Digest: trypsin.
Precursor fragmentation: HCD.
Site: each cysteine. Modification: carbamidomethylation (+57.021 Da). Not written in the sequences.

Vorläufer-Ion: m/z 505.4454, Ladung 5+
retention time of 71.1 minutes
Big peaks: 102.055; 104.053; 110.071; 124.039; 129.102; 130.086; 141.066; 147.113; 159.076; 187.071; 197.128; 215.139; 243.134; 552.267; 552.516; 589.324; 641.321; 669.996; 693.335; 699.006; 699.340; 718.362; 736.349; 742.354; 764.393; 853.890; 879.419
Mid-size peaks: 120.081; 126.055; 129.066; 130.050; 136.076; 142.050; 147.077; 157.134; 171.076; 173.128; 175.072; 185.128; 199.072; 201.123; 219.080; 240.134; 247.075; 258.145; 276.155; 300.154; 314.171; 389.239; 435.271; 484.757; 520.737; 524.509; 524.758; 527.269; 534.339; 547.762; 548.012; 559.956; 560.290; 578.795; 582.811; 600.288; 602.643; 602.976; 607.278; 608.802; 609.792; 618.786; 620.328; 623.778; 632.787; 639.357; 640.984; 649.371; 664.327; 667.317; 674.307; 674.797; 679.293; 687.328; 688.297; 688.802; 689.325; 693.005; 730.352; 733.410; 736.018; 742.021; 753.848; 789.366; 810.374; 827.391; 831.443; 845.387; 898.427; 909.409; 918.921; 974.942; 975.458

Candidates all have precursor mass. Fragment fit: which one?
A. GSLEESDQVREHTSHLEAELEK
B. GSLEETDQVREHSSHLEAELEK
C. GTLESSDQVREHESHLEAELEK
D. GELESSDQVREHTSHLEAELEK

D - GELESSDQVREHTSHLEAELEK.

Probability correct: 99%
Assignments:
159.076 a2
699.340 y18³⁺ M+1
102.055 E immonium
187.071 b2
699.006 y18³⁺
147.113 y1
110.071 H immonium
742.354 y19³⁺ M+1
129.102 y1-H2O
130.086 y1-NH3
669.996 y17³⁺
718.362 y6
641.321 y16³⁺ M+1
589.324 y5
831.443 y7
640.984 y16³⁺
258.145 y2-H2O
742.021 y19³⁺
602.976 y15³⁺ M+1
276.155 y2
389.239 y3
484.757 y8²⁺
602.643 y15³⁺
578.795 y10²⁺
560.290 y14³⁺ M+1
314.171 internal-LEA
559.956 y14³⁺
300.154 b3